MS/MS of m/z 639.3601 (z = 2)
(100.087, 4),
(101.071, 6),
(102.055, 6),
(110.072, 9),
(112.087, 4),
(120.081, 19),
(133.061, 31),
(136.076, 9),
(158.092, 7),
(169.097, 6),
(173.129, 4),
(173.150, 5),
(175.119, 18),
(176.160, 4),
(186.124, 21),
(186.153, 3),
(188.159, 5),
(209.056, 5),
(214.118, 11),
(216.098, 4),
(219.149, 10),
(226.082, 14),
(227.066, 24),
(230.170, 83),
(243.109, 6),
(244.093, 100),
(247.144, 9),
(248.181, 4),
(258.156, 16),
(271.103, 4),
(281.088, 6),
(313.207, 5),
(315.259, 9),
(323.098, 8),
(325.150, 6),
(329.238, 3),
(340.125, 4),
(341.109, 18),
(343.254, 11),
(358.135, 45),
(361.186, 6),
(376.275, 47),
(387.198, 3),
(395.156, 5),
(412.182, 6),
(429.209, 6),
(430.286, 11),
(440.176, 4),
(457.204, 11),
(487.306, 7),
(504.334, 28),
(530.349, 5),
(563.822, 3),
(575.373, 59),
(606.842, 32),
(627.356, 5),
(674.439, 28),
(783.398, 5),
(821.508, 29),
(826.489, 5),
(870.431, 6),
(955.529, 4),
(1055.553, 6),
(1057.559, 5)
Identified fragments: {"376.28": "y1", "504.33": "y2", "575.37": "y3", "674.44": "y4", "821.51": "y5", "244.09": "b2", "358.14": "b3", "457.20": "b4", "487.31": "y2-NH3", "226.08": "b2-H2O", "227.07": "b2-NH3", "340.13": "b3-H2O", "341.11": "b3-NH3", "440.18": "b4-NH3", "216.10": "a2", "429.21": "a4", "186.12": "internal NV-CO", "214.12": "internal NV", "219.15": "internal VF-CO", "243.11": "internal QN", "247.14": "internal VF", "361.19": "internal NVF", "101.07": "immonium Q", "120.08": "immonium F", "230.17": "whole tag"}
Best candidate: DQNVFVAQK[TMT6plex]
Probability correct: 90%
Modifications: a TMT 6/10/11-plex tag on K9
Chemical formula: C54[13C]4H93N14[15N]O17
Calculated monoisotopic mass: 1276.6978 Da
Precursor mass error: +6.1 ppm
Bond coverage: 7 of 8
From protein: Collagen alpha-3(VI) chain (COL6A3, P12111)
Protein positions: 1848-1856
Organism: Homo sapiens
Residues the ladder does not order: D1-Q2

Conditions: Sample species: Homo sapiens. The sample: run type: fraction series; material: corneal stroma tissue (surgical lenticule); clinical group: myopia; tmt channels: low myopia (3 pools) and high myopia (3 pools); fraction: fraction 5. The proteins had been digested by trypsin. Data were collected with HCD fragmentation on Q Exactive.